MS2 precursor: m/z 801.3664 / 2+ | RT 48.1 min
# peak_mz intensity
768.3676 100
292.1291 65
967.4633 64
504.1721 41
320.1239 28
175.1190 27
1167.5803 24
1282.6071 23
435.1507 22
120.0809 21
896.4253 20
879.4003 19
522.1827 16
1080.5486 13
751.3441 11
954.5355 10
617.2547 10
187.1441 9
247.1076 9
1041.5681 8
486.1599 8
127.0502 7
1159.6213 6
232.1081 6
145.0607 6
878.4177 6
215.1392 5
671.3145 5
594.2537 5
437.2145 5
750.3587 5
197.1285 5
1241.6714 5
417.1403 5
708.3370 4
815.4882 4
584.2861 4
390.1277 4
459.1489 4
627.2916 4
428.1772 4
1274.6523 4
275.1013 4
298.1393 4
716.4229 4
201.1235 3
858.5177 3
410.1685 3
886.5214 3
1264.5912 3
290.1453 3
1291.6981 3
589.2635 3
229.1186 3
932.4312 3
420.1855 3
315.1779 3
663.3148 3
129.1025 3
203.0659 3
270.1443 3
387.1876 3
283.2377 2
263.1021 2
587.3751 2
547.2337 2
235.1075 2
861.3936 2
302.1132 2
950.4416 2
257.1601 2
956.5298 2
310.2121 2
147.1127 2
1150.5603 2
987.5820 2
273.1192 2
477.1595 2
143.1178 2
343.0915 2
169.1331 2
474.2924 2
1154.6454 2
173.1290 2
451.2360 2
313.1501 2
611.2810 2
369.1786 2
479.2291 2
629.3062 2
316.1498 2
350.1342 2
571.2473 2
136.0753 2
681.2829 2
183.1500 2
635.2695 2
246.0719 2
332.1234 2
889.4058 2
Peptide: (cam)-DFDSLAQPSFFDR [moderate, 70%]; alternatively another sequence or form [very low, 30%]
Measured neutral mass: 1600.718 Da
Assigned peaks: 120.0809: immonium F, 145.0607: a1, 173.1290: SL-CO internal, 175.1190: y1, 201.1235: SL internal, 203.0659: DS internal, 235.1075: SF internal, 263.1021: FD internal, 273.1192: y2-NH3, 290.1453: y2, 292.1291: a2, 298.1393: DSL-H2O internal, 302.1132: b2-H2O, 313.1501: QPS internal, 316.1498: DSL internal, 320.1239: b2, 332.1234: FDS-H2O internal, 350.1342: FDS internal, 387.1876: DSLA internal, 410.1685: FFD internal, 417.1403: b3-H2O, 420.1855: y3-NH3, 435.1507: b3, 437.2145: y3, 479.2291: PSFF internal, 504.1721: b4-H2O, 522.1827: b4, 584.2861: y4, 594.2537: PSFFD internal, 617.2547: b5-H2O, 635.2695: b5, 671.3145: y5, 750.3587: y6-H2O, 751.3441: y6-NH3, 768.3676: y6, 878.4177: y7-H2O, 879.4003: y7-NH3, 896.4253: y7, 950.4416: y8-NH3, 967.4633: y8, 1080.5486: y9, 1150.5603: y10-NH3, 1167.5803: y10, 1264.5912: y11-H2O, 1282.6071: y11

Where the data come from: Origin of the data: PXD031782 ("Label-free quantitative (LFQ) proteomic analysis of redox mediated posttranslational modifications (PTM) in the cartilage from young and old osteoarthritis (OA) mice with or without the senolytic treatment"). The sample derives from Mus musculus. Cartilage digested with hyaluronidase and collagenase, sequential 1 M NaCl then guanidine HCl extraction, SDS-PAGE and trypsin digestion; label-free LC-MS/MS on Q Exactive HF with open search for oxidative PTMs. Conditions of this sample: strain: C57BL/6; material: knee joint cartilage; health: osteoarthritis (anterior cruciate ligament transection). enzyme=trypsin. Recorded on Q Exactive HF.